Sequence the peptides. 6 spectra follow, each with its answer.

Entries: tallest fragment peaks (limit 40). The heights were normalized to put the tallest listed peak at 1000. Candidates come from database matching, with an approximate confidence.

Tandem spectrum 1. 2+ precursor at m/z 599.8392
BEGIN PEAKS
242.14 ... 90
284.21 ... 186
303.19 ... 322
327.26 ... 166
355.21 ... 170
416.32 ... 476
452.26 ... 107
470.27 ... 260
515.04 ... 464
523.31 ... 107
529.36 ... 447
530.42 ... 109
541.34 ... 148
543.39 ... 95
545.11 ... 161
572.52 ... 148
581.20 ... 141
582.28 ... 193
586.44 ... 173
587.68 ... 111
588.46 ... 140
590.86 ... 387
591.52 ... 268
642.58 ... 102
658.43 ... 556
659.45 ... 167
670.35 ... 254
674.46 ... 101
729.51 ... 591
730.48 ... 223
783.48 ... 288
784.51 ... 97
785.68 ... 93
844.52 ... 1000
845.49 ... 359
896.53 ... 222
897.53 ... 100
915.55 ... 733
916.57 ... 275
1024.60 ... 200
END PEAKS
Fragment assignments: 284.21 b3 | 303.19 y2 | 327.26 a4 | 355.21 b4 | 416.32 y3 | 452.26 b5-H2O | 470.27 b5 | 515.04 y9 2+ | 523.31 b6-H2O | 529.36 y4 | 530.42 y4 isotope | 541.34 b6 | 543.39 y10 2+ | 590.86 prec-H2O 2+ | 658.43 y5 | 659.45 y5 isotope | 670.35 b7 | 729.51 y6 | 730.48 y6 isotope | 783.48 b8 | 784.51 b8 isotope | 844.52 y7 | 845.49 y7 isotope | 896.53 b9 | 915.55 y8 | 916.57 y8 isotope | 1024.60 b10
Candidate: LGLADAELLQR
ID confidence: 0.99
Calculated mass: 1197.6717 Da | Cleavages seen: 10 of 10 | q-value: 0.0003

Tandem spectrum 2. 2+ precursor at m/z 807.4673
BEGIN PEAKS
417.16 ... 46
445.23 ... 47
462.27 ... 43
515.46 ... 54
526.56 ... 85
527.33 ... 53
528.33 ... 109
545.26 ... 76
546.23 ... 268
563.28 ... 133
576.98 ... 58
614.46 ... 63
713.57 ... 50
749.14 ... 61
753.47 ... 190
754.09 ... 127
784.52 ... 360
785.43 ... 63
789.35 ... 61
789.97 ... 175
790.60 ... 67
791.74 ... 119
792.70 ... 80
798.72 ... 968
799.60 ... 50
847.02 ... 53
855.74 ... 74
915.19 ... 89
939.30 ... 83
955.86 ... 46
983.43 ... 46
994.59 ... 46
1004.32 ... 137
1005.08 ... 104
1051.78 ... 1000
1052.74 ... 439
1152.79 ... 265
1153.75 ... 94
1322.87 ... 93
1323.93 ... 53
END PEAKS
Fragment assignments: 445.23 b4-NH3 | 462.27 b4 | 515.46 y5 | 526.56 y11 2+ | 545.26 b5-H2O | 546.23 b5-NH3 | 563.28 b5 | 576.98 y12 2+ | 614.46 y6 | 713.57 y7 | 784.52 y8 | 785.43 y8 isotope | 798.72 prec-H2O 2+ | 983.43 b10-NH3 | 1051.78 y11 | 1052.74 y11 isotope | 1152.79 y12 | 1153.75 y12 isotope | 1322.87 y14 | 1323.93 y14 isotope
Candidate: QYGLTPGLAVVLVGAR
ID confidence: 0.90
Calculated mass: 1612.9301 Da | Cleavages seen: 7 of 15 | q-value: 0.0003

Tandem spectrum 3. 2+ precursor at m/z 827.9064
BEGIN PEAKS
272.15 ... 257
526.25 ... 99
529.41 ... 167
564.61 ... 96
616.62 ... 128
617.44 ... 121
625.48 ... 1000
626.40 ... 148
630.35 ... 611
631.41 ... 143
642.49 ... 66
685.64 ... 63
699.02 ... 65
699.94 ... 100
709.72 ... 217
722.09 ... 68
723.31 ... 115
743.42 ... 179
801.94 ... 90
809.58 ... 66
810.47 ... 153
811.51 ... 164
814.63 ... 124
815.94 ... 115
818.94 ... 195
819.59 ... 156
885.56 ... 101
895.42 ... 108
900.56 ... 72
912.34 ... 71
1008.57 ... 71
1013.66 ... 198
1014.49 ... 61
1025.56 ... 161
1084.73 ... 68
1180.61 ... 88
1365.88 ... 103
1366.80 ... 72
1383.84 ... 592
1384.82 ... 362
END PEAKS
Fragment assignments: 272.15 a4 | 526.25 b7-NH3 | 630.35 y5 | 631.41 y5 isotope | 642.49 b8 | 743.42 y6 | 814.63 y7 | 818.94 prec-H2O 2+ | 885.56 y8 | 895.42 b11-NH3 | 912.34 b11 | 1008.57 b12-NH3 | 1013.66 y9 | 1014.49 y9 isotope | 1025.56 b12
Candidate: QGGGDAGVQAALPQETR
ID confidence: 0.90
Calculated mass: 1653.8071 Da | Cleavages seen: 5 of 16 | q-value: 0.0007

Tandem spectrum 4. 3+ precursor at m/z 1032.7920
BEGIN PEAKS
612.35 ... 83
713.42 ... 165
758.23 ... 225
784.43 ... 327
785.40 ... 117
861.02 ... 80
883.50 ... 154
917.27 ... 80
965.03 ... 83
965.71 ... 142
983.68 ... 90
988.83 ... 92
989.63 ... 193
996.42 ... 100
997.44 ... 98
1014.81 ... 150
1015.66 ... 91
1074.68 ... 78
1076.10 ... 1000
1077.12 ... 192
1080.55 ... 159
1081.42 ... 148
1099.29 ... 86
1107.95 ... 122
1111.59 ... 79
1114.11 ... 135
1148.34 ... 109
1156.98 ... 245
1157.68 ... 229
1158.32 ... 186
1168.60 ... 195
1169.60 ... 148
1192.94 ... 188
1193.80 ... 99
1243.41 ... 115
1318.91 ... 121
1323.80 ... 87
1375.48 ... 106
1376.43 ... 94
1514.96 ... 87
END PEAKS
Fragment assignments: 612.35 y5 | 713.42 y6 | 784.43 y7 | 785.40 y7 isotope | 883.50 y8 | 917.27 y25 3+ | 965.03 b17 2+ | 996.42 y9 | 1107.95 b20 2+ | 1111.59 y10 | 1148.34 b21-H2O 2+ | 1156.98 b21 2+ | 1168.60 y11 | 1169.60 y11 isotope | 1192.94 b22 2+ | 1243.41 b23 2+ | 1375.48 y25 2+
Candidate: ALYPSVRDDTFMESC(+57.02)GVGDLVATC(+57.02)YGGR
ID confidence: 0.90
Calculated mass: 3095.3787 Da | Cleavages seen: 8 of 27 | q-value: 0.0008

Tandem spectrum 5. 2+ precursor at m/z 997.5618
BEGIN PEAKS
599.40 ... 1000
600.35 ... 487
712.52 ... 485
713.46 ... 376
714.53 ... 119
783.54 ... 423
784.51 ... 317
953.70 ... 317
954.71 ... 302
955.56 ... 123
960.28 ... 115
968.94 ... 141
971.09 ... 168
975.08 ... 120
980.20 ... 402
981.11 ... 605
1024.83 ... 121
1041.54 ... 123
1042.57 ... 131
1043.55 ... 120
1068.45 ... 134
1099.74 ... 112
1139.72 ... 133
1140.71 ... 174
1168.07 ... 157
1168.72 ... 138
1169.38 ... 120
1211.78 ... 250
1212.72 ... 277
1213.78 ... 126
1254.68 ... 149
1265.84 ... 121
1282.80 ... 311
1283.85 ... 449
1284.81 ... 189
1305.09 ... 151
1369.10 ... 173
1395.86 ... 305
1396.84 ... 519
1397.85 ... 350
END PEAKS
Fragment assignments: 599.40 y5 | 600.35 y5 isotope | 712.52 y6 | 783.54 y7 | 953.70 y9 | 1041.54 b9 | 1139.72 y10 | 1211.78 b11 | 1282.80 b12 | 1395.86 b13
Candidate: VLLELSEAWGIALPVEVR
ID confidence: 0.90
Calculated mass: 1993.1248 Da | Cleavages seen: 5 of 17 | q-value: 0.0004

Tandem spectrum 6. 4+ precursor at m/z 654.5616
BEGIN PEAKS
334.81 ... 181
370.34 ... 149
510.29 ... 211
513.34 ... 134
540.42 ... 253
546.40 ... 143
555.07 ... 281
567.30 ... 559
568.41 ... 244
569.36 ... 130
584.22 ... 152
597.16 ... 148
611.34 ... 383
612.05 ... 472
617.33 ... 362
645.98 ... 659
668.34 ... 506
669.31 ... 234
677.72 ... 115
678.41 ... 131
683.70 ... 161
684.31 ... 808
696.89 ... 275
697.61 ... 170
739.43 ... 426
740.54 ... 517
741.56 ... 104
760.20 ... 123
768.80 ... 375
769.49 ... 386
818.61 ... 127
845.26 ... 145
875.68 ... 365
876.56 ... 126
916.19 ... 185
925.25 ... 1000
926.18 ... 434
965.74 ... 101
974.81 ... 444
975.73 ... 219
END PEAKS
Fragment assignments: 334.81 y6 2+ | 510.29 y4 | 513.34 y15 3+ | 567.30 y5 | 568.41 y5 isotope | 584.22 b16 3+ | 617.33 b17 3+ | 668.34 y6 | 669.31 y6 isotope | 740.54 y14 2+ | 768.80 y15 2+ | 818.61 y16 2+ | 875.68 b16 2+ | 916.19 b17-H2O 2+ | 925.25 b17 2+ | 965.74 b18-H2O 2+ | 974.81 b18 2+
Candidate: ELKDM(+15.99)FAEVGGVDRADVVTGYDGR
ID confidence: 0.90
Calculated mass: 2614.2333 Da | Cleavages seen: 8 of 23 | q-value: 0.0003

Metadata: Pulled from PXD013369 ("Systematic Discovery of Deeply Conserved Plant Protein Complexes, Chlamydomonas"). The biological source of the sample is Chlamydomonas reinhardtii. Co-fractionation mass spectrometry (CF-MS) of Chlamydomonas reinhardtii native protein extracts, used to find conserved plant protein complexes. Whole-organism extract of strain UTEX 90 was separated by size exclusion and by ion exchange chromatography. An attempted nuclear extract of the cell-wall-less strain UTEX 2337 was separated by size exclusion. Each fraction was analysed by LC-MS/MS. The sample: run type: fraction series; strain: UTEX 2337 (cell wall-less); material: whole cells; extract: nuclear extract (CelLytic PN kit); method: size exclusion fractionation (BioSep-SEC-s4000), Orbitrap Fusion; fraction: 34. Proteolysis: trypsin. The fragment scans are low resolution (about ±0.5 m/z).